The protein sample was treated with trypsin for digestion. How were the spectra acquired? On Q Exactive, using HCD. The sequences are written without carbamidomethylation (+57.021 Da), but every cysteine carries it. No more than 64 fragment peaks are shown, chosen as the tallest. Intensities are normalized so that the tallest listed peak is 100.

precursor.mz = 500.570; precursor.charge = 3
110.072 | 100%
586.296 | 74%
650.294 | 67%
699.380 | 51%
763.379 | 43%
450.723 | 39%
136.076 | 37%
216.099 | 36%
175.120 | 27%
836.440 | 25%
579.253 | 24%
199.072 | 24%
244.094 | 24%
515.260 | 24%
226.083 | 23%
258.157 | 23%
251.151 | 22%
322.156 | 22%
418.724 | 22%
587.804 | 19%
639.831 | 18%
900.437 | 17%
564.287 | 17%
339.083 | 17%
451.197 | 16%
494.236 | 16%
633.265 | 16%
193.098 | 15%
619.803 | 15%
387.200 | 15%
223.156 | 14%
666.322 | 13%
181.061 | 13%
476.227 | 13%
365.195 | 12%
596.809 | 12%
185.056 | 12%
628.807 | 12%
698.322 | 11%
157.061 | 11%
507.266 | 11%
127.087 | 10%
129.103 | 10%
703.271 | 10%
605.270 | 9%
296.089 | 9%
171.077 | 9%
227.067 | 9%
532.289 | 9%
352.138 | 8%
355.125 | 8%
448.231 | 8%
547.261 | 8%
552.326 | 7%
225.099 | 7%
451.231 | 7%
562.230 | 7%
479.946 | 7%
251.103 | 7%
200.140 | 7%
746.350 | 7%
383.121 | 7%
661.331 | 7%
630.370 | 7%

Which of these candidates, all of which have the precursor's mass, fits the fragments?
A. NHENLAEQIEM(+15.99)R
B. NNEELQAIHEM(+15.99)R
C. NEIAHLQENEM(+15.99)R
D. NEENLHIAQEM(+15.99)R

D. Ion types: b and y; matched: 4 for A, 6 for B, 5 for C and 12 for D.

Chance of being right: 99%
Interpreted peaks: 110.072 immonium H, 175.120 y1, 216.099 a2, 223.156 internal-LH-28, 226.083 b2-18, 227.067 b2-17, 244.094 b2, 251.151 internal-LH, 258.157 y2-64, 322.156 y2, 355.125 b3-18, 365.195 internal-NLH, 387.200 y3-64, 418.724 y7-64(2+), 450.723 y7(2+), 451.197 y3, 494.236 internal-ENLH, 507.266 y8(2+), 515.260 y4-64, 532.289 y9-64(2+), 562.230 y4-17, 564.287 y9(2+), 579.253 y4, 586.296 y5-64, 596.809 y10-64(2+), 619.803 y10-18(2+), 628.807 y10(2+), 633.265 y5-17, 650.294 y5, 699.380 y6-64, 746.350 y6-17, 763.379 y6, 836.440 y7-64, 900.437 y7